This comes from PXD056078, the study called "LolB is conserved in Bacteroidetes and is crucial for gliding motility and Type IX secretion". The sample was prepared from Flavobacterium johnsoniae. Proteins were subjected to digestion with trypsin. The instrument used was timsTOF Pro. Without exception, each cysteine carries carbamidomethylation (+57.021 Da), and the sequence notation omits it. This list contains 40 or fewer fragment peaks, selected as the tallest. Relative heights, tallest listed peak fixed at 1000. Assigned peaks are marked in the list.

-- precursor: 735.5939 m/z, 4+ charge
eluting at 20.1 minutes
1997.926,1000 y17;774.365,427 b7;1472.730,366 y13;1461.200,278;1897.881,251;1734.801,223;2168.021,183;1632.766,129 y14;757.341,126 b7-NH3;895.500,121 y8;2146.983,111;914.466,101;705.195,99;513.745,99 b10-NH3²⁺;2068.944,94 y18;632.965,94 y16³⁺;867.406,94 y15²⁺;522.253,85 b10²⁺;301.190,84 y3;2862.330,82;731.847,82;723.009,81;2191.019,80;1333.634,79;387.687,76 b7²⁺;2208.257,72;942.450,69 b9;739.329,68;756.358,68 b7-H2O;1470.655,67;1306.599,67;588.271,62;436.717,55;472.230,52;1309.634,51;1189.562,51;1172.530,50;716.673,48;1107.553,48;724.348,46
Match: SVKEESNPATYTCPMHPDIHESKPGK (90%)
Mods: only the fixed ones
Mass error: -4.2 ppm
Backbone bonds with an ion: 9 of 25
Precursor neutral mass: 2938.346 Da